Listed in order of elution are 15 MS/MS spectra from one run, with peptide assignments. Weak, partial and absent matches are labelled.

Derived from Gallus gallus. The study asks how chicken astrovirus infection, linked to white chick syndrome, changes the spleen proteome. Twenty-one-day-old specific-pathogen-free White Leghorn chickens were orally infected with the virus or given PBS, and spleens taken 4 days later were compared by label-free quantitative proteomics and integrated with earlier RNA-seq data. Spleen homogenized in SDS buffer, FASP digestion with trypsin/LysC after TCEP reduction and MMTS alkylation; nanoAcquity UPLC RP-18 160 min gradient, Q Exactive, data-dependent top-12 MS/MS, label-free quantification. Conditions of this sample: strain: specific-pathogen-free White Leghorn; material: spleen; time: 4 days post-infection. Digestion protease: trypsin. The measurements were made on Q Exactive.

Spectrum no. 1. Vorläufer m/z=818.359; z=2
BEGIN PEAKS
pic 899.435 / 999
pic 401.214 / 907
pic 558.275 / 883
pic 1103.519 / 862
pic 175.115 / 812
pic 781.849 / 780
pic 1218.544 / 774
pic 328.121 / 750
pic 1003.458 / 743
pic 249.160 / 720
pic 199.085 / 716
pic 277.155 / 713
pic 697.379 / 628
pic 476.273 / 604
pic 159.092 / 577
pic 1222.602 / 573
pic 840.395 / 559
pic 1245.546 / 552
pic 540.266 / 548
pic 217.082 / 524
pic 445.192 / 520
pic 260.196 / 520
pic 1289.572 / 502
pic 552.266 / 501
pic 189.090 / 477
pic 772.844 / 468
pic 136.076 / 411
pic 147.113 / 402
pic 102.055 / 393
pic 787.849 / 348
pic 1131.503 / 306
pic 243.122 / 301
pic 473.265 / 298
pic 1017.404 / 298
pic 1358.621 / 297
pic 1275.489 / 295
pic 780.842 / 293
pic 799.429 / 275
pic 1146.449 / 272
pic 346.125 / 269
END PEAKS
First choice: DTEADGFSDSHNALR as its M+1 isotope
Match confidence: fairly confident, 90%
Elemental formula: C66H99N21O28
Calculated monoisotopic mass: 1633.6968 Da
Protein: Nucleoporin 210 (NUP210, A0A8V1A6M1)
Neutral mass: 1634.703 Da (M+1 peak)
Fragment annotation: y8 = 899.435, y10 = 1103.519, y11 = 1218.544, y6 = 697.379, b2 = 217.082, y12 = 1289.572, y10^2 = 552.266, a2 = 189.090, E immonium = 102.055, b3 = 346.125

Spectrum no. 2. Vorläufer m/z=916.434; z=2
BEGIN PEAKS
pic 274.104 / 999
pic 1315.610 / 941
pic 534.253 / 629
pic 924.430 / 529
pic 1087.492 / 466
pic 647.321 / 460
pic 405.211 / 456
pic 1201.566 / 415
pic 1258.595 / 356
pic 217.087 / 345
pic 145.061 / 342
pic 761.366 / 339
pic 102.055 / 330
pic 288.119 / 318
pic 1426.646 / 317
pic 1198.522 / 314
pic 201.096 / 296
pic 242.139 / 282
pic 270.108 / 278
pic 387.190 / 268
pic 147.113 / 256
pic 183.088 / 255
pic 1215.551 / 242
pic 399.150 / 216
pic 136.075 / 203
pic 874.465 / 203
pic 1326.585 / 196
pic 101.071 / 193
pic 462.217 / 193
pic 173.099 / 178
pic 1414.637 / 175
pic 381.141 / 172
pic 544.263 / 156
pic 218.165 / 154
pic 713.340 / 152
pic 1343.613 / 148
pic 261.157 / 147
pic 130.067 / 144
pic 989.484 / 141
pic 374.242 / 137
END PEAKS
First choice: SGELQGGPDDNLIEGGGSK as its M+2 isotope
Match confidence: confident, 99%
Elemental formula: C74H120N22O32
Calculated monoisotopic mass: 1828.8439 Da
Protein: Exocyst complex component Sec8 (EXOC4, A0A8V0XRT2)
Neutral mass: 1830.853 Da (M+2 peak)
Fragment annotation: b3 = 274.104, y14 = 1315.610, y6 = 534.253, y11-NH3 = 1087.492, y5 = 405.211, y12 = 1201.566, y13 = 1258.595, b2 = 145.061, E immonium = 102.055, y15-NH3 = 1426.646, int GPD = 270.108, b4 = 387.190, y1 = 147.113, y9 = 874.465, Q immonium = 101.071, y15-H2O^2 = 713.340, y10 = 989.484

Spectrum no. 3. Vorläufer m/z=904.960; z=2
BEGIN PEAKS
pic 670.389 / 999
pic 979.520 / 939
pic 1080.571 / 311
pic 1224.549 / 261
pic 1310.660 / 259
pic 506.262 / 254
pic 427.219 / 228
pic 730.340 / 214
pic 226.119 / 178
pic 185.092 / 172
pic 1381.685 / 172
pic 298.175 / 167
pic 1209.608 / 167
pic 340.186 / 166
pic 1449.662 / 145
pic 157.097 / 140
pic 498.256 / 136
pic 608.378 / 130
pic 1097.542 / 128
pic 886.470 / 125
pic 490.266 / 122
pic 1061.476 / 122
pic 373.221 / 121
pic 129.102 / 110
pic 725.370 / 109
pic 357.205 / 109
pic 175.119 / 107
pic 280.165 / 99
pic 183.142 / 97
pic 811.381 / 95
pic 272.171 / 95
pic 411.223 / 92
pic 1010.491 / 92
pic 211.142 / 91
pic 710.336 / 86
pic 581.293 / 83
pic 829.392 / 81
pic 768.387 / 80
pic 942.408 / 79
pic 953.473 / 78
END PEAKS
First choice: SPLEATETPPDPTVTPR as its M+1 isotope
Match confidence: confident, 99%
Elemental formula: C78H126N20O29
Calculated monoisotopic mass: 1806.9000 Da
Protein: Trans-1,2-dihydrobenzene-1,2-diol dehydrogenase (DHDH, A0A8V0XM79)
Neutral mass: 1807.905 Da (M+1 peak)
Fragment annotation: y6 = 670.389, y9 = 979.520, y10 = 1080.571, y12 = 1310.660, b4 = 427.219, b2 = 185.092, y13 = 1381.685, b3 = 298.175, y11 = 1209.608, int PLE = 340.186, a2 = 157.097, b5 = 498.256, y9^2 = 490.266, y3 = 373.221, y1 = 175.119, b3-H2O = 280.165, b8-H2O = 811.381, y2 = 272.171, int PLEA = 411.223, int PL = 211.142, b7-H2O = 710.336, b6-H2O = 581.293, b8 = 829.392, y7-NH3 = 768.387

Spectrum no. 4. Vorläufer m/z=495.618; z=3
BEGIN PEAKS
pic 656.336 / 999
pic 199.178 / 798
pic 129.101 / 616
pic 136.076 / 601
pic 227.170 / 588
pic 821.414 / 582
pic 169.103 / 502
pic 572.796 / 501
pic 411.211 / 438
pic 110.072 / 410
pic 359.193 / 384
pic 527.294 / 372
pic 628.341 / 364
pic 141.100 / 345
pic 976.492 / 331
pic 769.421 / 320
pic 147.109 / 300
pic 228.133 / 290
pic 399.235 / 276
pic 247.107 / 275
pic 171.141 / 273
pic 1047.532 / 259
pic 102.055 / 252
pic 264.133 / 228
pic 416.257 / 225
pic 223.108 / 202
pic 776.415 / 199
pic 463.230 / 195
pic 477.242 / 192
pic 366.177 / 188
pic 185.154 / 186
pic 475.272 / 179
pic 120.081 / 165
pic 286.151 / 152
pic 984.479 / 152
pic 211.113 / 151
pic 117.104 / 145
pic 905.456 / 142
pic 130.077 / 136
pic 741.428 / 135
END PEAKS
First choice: LLIPAAEGEDSLKK as its M+1 isotope
Match confidence: fairly confident, 90%
Elemental formula: C66H114N16O22
Calculated monoisotopic mass: 1482.8294 Da
Neutral mass: 1483.832 Da (M+1 peak)
Fragment annotation: a2 = 199.178, y1-H2O = 129.101, y11^2 = 572.796, y9 = 976.492, y10 = 1047.532, E immonium = 102.055, y7 = 776.415, y8 = 905.456

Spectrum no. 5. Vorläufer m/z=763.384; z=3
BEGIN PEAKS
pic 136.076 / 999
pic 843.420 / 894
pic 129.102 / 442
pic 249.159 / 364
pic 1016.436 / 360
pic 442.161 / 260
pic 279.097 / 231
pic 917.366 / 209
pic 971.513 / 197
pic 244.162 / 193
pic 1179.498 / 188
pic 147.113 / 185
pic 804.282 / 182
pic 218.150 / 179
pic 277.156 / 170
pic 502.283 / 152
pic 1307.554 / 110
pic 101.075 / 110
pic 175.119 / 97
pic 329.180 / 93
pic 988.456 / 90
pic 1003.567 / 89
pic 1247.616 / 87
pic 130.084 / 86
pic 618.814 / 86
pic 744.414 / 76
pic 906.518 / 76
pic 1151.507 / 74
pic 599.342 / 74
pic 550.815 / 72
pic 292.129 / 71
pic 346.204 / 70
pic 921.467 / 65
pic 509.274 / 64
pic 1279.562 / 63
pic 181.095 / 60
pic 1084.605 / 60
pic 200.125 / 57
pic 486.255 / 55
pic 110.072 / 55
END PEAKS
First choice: MEASQHYSGVPPPPGNVGPPLR as its M+1 isotope
Match confidence: tentative, 60%
Neutral mass: 2287.130 Da (M+1 peak)
Fragment annotation: Y immonium = 136.076, y10^2 = 502.283, y1 = 175.119, y10 = 1003.567, y9 = 906.518, y12^2 = 599.342, y11^2 = 550.815, H immonium = 110.072

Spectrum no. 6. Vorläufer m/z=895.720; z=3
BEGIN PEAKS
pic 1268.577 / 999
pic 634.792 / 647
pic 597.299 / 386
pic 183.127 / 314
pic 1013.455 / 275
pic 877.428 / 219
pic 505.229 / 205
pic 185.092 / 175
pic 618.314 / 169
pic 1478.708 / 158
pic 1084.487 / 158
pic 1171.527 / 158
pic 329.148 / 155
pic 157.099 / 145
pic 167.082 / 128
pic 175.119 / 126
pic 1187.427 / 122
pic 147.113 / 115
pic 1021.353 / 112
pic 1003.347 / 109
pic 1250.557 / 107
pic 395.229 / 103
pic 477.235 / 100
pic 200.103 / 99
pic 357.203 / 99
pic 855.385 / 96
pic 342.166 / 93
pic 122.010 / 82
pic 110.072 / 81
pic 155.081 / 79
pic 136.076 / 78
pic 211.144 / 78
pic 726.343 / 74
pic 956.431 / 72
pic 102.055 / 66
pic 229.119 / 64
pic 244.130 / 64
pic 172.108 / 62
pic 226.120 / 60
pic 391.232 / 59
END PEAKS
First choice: QAEVEEEGC[Methylthio]PSPLPSAGTEEPSHEK as its M+2 isotope
Match confidence: confident, 99%
Elemental formula: C110H171N29O45S2
Calculated monoisotopic mass: 2682.1425 Da
Protein: SAM and SH3 domain containing 3 (SASH3, A0A8V0YIF3)
Neutral mass: 2684.138 Da (M+2 peak)
Fragment annotation: y12 = 1268.577, y12^2 = 634.792, y5 = 597.299, y9 = 1013.455, int PS = 185.092, y14 = 1478.708, y10 = 1084.487, y11 = 1171.527, b3 = 329.148, int PS-CO = 157.099, int PS-H2O = 167.082, b11-H2O = 1187.427, y1 = 147.113, b9 = 1021.353, b9-H2O = 1003.347, y12-H2O = 1250.557, int PSPL = 395.229, b2 = 200.103, y7 = 855.385, H immonium = 110.072, int PL = 211.144, y6 = 726.343, y8 = 956.431, E immonium = 102.055, int EV = 229.119, a2 = 172.108

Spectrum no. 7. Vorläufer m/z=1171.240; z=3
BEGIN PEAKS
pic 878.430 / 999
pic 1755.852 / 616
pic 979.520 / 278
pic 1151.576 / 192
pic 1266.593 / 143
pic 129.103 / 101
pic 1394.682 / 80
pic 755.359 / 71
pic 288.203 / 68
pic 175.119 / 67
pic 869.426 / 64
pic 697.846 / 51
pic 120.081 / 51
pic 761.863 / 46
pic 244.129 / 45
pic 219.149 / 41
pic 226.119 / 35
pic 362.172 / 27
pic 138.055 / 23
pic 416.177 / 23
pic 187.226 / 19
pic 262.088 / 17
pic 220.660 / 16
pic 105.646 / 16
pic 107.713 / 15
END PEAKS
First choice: no reliable match
Neutral mass: 3510.698 Da

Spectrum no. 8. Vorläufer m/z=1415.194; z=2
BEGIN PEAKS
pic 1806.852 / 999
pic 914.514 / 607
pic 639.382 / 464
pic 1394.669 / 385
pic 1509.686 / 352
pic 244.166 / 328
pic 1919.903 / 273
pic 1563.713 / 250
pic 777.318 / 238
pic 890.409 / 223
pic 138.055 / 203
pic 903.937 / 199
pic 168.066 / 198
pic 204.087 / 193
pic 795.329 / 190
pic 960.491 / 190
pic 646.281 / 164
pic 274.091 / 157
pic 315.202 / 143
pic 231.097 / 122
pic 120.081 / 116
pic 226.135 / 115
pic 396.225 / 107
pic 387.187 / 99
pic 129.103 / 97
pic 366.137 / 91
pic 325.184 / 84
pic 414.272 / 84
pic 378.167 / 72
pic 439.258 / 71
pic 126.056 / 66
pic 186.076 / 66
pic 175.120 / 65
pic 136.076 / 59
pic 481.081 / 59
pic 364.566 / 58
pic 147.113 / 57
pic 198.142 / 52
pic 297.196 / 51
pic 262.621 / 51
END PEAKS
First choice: TEFTQGMILPTVN[Deamidated]GEHMETAPQVAPK as its M+2 isotope
Match confidence: fairly confident, 90%
Elemental formula: C123H195N31O41S2
Calculated monoisotopic mass: 2826.3568 Da
Protein: Activator of 90 kDa heat shock protein ATPase homolog 1 (AHSA1, E1C123)
Neutral mass: 2828.373 Da (M+2 peak)
Fragment annotation: y17 = 1806.852, y6 = 639.382, y13 = 1394.669, y14 = 1509.686, y2 = 244.166, b7-H2O = 777.318, b8-H2O = 890.409, y17^2 = 903.937, b7 = 795.329, y18^2 = 960.491, b6-H2O = 646.281, y3 = 315.202, b2 = 231.097, F immonium = 120.081, int APQV = 396.225, y1-H2O = 129.103, int PQV = 325.184, y4 = 414.272, b3 = 378.167, y1 = 147.113

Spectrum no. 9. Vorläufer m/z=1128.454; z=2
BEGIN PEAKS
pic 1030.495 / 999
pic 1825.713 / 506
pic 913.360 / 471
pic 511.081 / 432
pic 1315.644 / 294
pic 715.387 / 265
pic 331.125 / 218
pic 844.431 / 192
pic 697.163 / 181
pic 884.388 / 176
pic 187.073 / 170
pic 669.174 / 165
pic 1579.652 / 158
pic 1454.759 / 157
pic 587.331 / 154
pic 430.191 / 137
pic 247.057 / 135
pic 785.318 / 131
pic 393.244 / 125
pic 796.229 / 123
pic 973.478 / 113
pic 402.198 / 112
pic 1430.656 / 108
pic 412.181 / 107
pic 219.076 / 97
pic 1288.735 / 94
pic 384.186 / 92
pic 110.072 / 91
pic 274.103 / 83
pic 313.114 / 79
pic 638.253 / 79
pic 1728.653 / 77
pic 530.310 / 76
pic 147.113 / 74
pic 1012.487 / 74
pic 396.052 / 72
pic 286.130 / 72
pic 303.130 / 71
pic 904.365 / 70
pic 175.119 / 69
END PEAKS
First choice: VGSGEPC[Methylthio]C[Methylthio]DWVGEEGAGHFVK as its M+1 isotope
Match confidence: confident, 99%
Elemental formula: C95H139N25O31S4
Calculated monoisotopic mass: 2253.8952 Da
Neutral mass: 2254.893 Da (M+1 peak)
Fragment annotation: y10 = 1030.495, y16 = 1825.713, y16^2 = 913.360, int PC[Methylthio]C[Methylthio]D = 511.081, y12 = 1315.644, y7 = 715.387, int GSGE = 331.125, y8 = 844.431, int PC[Methylthio]C[Methylthio]DW = 697.163, int GE = 187.073, y14 = 1579.652, y5 = 587.331, b5 = 430.191, int PC[Methylthio] = 247.057, y3 = 393.244, int PC[Methylthio]C[Methylthio]DWV = 796.229, y9 = 973.478, a5 = 402.198, y13 = 1430.656, b5-H2O = 412.181, H immonium = 110.072, int SGE = 274.103, y15 = 1728.653, y4 = 530.310, y1 = 147.113, y10-H2O = 1012.487, int PC[Methylthio]C[Methylthio] = 396.052, y16-H2O^2 = 904.365

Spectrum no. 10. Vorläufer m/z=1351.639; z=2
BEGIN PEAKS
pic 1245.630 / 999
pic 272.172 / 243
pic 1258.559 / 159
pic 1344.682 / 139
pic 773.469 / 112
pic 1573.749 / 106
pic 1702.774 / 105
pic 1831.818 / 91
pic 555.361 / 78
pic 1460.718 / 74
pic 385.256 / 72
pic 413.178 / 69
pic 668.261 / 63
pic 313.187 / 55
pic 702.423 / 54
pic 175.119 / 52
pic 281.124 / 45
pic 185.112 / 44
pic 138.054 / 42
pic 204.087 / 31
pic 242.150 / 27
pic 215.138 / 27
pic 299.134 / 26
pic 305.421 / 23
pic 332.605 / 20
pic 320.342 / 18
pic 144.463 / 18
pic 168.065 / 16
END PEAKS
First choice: ALPSNNSNAEENDVPEMDAFGLIPR as its M+2 isotope
Match confidence: fairly confident, 90%
Elemental formula: C114H178N32O42S
Calculated monoisotopic mass: 2699.2497 Da
Neutral mass: 2701.263 Da (M+2 peak)
Fragment annotation: y11 = 1245.630, y2 = 272.172, y23^2 = 1258.559, y12 = 1344.682, y7 = 773.469, y14 = 1573.749, y16 = 1831.818, y5 = 555.361, y3 = 385.256, int PSNN = 413.178, y6 = 702.423, y1 = 175.119, int PSN-H2O = 281.124, int PSN = 299.134

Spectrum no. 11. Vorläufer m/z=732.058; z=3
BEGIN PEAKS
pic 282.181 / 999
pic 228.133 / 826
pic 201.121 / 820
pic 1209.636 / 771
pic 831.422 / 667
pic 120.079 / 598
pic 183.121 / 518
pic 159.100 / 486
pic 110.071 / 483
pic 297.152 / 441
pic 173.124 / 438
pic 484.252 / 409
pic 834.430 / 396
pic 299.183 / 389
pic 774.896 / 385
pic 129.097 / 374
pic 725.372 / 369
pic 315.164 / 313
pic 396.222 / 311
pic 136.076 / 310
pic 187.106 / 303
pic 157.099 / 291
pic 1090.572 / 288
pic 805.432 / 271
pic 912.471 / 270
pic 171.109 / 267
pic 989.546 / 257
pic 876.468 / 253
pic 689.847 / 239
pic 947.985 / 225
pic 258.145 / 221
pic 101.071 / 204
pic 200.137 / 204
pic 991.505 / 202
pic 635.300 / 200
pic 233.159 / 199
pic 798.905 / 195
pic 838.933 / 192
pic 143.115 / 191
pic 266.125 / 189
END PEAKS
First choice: ISVAGVASSNVGYLAHAIHQVT
Match confidence: fairly confident, 90%
Elemental formula: C97H156N28O30
Calculated monoisotopic mass: 2193.1542 Da
Protein: Aspartate aminotransferase, mitochondrial (GOT2, P00508)
Neutral mass: 2193.152 Da
Specificity: one end was not made by the enzyme
Fragment annotation: b3-H2O = 282.181, int VAG = 228.133, b2 = 201.121, y11 = 1209.636, H immonium = 110.071, y4 = 484.252, y16^2 = 834.430, int SVAG = 315.164, Y immonium = 136.076, y7 = 805.432, y18^2 = 912.471, y9 = 989.546, y8 = 876.468, y19^2 = 947.985, int SVA = 258.145, Q immonium = 101.071, y15^2 = 798.905

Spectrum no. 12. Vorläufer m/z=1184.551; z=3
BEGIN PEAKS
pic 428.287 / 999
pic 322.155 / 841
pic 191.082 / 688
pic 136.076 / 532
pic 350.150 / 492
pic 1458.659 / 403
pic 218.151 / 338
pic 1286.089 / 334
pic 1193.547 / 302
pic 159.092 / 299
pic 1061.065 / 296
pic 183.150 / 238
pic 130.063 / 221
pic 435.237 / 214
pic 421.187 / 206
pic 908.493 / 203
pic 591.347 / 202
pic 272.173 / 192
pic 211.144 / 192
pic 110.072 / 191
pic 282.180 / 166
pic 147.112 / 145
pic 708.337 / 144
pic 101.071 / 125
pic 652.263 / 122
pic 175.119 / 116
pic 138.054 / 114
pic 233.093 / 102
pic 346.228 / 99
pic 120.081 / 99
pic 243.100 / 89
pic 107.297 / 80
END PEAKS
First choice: YWASDLQNSVATQC[Methylthio]VQLHGGSGYMWEYPIAK as its M+3 isotope
Match confidence: leaning, 80%
Neutral mass: 3550.631 Da (M+3 peak)
Fragment annotation: y4 = 428.287, a2 = 322.155, Y immonium = 136.076, b2 = 350.150, y13 = 1458.659, y2 = 218.151, y23^2 = 1286.089, W immonium = 159.092, int PI-CO = 183.150, b3 = 421.187, y5 = 591.347, int PI = 211.144, H immonium = 110.072, int PIA = 282.180, y1 = 147.112, Q immonium = 101.071

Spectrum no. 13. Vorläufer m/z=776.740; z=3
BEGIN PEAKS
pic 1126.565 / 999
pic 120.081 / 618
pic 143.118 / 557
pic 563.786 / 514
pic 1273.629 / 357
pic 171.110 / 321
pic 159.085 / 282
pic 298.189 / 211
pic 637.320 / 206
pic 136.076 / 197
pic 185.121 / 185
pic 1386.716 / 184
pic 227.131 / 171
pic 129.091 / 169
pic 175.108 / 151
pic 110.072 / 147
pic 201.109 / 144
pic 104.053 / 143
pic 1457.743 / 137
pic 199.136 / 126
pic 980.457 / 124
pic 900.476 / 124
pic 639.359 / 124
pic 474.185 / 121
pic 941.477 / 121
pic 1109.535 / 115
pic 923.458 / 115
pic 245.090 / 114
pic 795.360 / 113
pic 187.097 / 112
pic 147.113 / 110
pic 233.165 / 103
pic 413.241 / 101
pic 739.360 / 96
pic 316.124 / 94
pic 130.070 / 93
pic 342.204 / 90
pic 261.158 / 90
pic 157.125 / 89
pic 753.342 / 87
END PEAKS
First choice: GLTGAEDILALFPENFHQNLK as its M+1 isotope
Match confidence: fairly confident, 90%
Elemental formula: C106H163N27O32
Calculated monoisotopic mass: 2326.1957 Da
Protein: COMM domain containing 9 (COMMD9, A0A8V1A988)
Neutral mass: 2327.198 Da (M+1 peak)
Fragment annotation: y9 = 1126.565, F immonium = 120.081, a2 = 143.118, y9^2 = 563.786, y10 = 1273.629, b2 = 171.110, y10^2 = 637.320, y11 = 1386.716, H immonium = 110.072, y12 = 1457.743, y7 = 900.476, y5 = 639.359, b10 = 941.477, y9-NH3 = 1109.535, y1 = 147.113, int LF-CO = 233.165, int DILA = 413.241, b8-H2O = 739.360, int DIL = 342.204, int LF = 261.158

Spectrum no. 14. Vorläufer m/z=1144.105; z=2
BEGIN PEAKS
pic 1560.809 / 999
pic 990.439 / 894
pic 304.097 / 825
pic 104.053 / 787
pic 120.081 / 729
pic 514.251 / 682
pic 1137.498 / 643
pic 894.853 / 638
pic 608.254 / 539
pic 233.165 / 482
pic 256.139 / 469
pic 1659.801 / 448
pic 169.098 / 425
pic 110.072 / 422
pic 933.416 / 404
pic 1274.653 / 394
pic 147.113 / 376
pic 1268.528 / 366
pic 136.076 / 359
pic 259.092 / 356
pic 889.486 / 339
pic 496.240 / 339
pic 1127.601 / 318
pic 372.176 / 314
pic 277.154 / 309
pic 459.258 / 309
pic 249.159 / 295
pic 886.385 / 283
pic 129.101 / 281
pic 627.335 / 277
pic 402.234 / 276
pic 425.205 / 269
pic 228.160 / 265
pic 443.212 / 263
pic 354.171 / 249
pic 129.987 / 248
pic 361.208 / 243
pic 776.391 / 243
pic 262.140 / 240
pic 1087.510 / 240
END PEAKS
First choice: EELAALVSQAFTHTSQVLVDK as its M+1 isotope
Match confidence: confident, 99%
Elemental formula: C101H164N26O34
Calculated monoisotopic mass: 2285.1903 Da
Protein: Multifunctional protein CAD (CAD, A0A8V0Y085)
Neutral mass: 2286.195 Da (M+1 peak)
Fragment annotation: y14 = 1560.809, F immonium = 120.081, b5 = 514.251, H immonium = 110.072, y1 = 147.113, b2 = 259.092, b5-H2O = 496.240, y10 = 1127.601, b3 = 372.176, y1-H2O = 129.101, b6 = 627.335, b4-H2O = 425.205, b4 = 443.212, y3 = 361.208, y2 = 262.140

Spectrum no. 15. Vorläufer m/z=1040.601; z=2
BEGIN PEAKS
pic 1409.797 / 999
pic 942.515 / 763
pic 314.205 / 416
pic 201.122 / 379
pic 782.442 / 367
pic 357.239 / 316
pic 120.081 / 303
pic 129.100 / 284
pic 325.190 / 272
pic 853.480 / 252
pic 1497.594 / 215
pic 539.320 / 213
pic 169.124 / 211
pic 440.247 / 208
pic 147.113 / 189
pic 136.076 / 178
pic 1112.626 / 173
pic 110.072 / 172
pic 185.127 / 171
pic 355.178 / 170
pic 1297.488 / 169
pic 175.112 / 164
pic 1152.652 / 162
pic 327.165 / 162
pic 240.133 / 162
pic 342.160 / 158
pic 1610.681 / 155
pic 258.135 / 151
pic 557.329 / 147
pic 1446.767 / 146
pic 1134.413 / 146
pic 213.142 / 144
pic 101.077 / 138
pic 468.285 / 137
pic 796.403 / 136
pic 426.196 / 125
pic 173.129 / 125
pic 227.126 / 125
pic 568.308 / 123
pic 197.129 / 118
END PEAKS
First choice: SILVSGLPSLGIPEDILLDK as its M+1 isotope
Match confidence: fairly confident, 90%
Elemental formula: C95H163N21O30
Calculated monoisotopic mass: 2078.1875 Da
Protein: Interferon induced protein 35 (IFI35, A0A8V0ZNC1)
Neutral mass: 2079.187 Da (M+1 peak)
Fragment annotation: y13 = 1409.797, y8 = 942.515, b3 = 314.205, b2 = 201.122, b6-H2O = 539.320, y1 = 147.113, y10 = 1112.626, b6 = 557.329, int PSLGI = 468.285, a2 = 173.129